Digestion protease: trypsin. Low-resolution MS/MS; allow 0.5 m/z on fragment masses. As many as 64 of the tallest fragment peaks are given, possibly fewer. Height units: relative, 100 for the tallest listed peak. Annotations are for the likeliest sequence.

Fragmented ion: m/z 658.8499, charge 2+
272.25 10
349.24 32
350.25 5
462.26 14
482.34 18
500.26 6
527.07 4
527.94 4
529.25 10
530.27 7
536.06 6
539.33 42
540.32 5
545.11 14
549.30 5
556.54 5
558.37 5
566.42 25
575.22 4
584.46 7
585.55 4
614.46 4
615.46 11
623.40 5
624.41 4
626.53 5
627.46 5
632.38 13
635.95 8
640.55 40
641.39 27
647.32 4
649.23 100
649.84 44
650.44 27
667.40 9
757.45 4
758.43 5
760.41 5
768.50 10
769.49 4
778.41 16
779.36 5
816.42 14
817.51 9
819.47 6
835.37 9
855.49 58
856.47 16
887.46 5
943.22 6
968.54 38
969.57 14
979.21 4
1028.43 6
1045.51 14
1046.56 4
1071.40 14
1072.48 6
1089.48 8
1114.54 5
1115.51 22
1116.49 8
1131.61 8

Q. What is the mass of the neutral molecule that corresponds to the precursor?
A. Applying (m/z − 1.00728) × 2 yields 1315.685 Da.

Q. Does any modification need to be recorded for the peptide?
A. No modification to report.

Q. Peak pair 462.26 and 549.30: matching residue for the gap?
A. The interval measures 87.04 and matches serine (S), residue mass 87.03.

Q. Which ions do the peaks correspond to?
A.
y2	272.25
y4	482.34
y5	539.33
y6	667.40
y7	768.50
y8	855.49
y9	968.54
y10	1131.61
y10²⁺	566.42
b3	349.24
b4	462.26
b5	549.30
b7	778.41
b8	835.37
b10	1045.51
b6-H2O	632.38
b7-H2O	760.41
prec-H2O²⁺	649.84
b3 M+1	350.25
y5 M+1	540.32
y7 M+1	769.49
b7 M+1	779.36
y8 M+1	856.47
y9 M+1	969.57
b10 M+1	1046.56

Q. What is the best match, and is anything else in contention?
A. NAYISTQGPLPR
Posterior probability: 0.99
Also possible: n/a

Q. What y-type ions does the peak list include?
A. y2, y4, y5, y6, y7, y8, y9 and y10.